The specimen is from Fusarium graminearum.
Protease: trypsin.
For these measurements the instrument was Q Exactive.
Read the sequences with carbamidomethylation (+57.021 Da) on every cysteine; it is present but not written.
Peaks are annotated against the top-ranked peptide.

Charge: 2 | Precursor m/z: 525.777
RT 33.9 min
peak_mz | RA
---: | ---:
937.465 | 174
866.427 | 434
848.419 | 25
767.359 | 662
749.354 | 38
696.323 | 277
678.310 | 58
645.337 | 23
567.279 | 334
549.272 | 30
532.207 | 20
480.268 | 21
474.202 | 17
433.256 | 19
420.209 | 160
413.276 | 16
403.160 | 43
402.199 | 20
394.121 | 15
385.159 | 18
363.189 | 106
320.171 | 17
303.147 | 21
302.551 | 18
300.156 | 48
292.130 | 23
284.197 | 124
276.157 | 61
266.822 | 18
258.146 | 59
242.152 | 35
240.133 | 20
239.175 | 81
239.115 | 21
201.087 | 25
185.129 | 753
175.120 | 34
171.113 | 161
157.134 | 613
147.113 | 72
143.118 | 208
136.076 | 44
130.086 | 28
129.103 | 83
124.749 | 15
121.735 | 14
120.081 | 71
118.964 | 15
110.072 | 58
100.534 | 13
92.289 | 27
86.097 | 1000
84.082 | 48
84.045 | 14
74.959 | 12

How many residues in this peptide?
Length: 10 residues.

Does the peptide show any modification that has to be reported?
No, there is none to report.

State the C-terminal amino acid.
Lysine [K].

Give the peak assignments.
y1 147.113, y2 276.157, y3 363.189, y4 420.209, y5 567.279, y6 696.323, y7 767.359, y8 866.427, y9 937.465, b2 185.129, b3 284.197, y1-H2O 129.103, y1-NH3 130.086, y2-H2O 258.146, y4-H2O 402.199, y5-H2O 549.272, y6-H2O 678.310, y7-H2O 749.354, y8-H2O 848.419, a2 157.134, internal AV-CO 143.118, internal AV 171.113, internal AE 201.087, internal AVA 242.152, internal FGS 292.130, internal VAE 300.156, E-H2O immonium 84.045, K-NH3 immonium 84.082, L/I immonium 86.097, F immonium 120.081

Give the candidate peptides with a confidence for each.
LAVAEFGSEK (near certain)

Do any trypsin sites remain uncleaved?
The peptide contains none.

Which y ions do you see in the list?
y1, y2, y3, y4, y5, y6, y7, y8 and y9.